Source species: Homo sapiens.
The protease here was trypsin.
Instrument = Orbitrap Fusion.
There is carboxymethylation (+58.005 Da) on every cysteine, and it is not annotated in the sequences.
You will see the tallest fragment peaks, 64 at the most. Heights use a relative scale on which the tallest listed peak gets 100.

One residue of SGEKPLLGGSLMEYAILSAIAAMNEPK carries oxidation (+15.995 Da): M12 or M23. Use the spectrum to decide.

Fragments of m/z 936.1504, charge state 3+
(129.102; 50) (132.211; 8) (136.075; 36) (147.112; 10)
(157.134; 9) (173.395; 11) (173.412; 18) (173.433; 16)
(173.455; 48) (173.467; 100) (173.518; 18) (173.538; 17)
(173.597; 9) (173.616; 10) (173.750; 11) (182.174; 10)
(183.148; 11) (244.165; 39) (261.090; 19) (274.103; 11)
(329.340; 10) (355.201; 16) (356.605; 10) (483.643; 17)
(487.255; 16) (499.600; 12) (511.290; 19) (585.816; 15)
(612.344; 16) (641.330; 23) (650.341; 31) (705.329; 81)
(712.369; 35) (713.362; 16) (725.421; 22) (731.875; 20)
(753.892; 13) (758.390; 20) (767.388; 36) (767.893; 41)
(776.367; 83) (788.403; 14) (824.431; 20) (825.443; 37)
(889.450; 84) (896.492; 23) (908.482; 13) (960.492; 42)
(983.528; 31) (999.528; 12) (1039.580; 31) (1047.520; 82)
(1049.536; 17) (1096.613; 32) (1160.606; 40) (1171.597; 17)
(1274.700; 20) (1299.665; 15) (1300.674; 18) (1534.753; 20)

Checked against y7 at 776.367, y8 at 889.450 and y10 at 1047.520: M23 fits, no fit for M12. It sits on M23: SGEKPLLGGSLMEYAILSAIAAM[Oxidation]NEPK.

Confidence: near certain
Peak identities:
y1: 147.112
y2: 244.165
y4: 487.255
y6: 705.329
y7: 776.367
y8: 889.450
y9: 960.492
y10: 1047.520
y11: 1160.606
b3: 274.103
b6: 612.344
b7: 725.421
b11: 1039.580
b12(2+): 585.816
b13: 1299.665
b13(2+): 650.341
b14(2+): 731.875
b15(2+): 767.388
y1-H2O: 129.102
y3-H2O: 355.201
y7-CH4SO: 712.369
y9-CH4SO: 896.492
y10-CH4SO: 983.528
y11-CH4SO: 1096.613
b10-H2O: 908.482
b11-H2O(2+): 511.290
b13-H2O(2+): 641.330
b15-H2O(2+): 758.390
internal ME: 261.090
imm. Y: 136.075
b15(2+) isotope: 767.893
b13 isotope: 1300.674